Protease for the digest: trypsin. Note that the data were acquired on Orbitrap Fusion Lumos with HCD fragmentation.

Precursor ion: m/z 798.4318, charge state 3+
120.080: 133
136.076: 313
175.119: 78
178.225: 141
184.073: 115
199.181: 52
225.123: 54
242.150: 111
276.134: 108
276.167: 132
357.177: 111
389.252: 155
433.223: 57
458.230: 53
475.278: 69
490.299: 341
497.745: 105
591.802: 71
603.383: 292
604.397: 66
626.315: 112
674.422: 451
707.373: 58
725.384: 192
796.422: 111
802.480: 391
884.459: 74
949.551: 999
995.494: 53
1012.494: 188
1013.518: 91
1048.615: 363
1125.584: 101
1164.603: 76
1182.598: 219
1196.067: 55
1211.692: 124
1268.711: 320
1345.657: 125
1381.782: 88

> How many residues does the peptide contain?
It has 22 residues.

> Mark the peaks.
120.080 is imm F, 136.076 is imm Y, 175.119 is y1, 225.123 is b2-NH3, 242.150 is b2, 276.134 is FQ internal, 276.167 is y2, 357.177 is b3, 389.252 is y3, 475.278 is y8 2+, 490.299 is y4, 603.383 is y5, 626.315 is b6, 674.422 is y6, 707.373 is b7-H2O, 725.384 is b7, 796.422 is b8, 802.480 is y7, 949.551 is y8, 1012.494 is b10, 1048.615 is y9, 1125.584 is b11, 1164.603 is b12-H2O, 1182.598 is b12, 1211.692 is y10, 1268.711 is y11, 1345.657 is b13, 1381.782 is y12

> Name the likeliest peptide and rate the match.
LQDPATVASELGYVFQAITLTR
Match confidence: near certain, 99%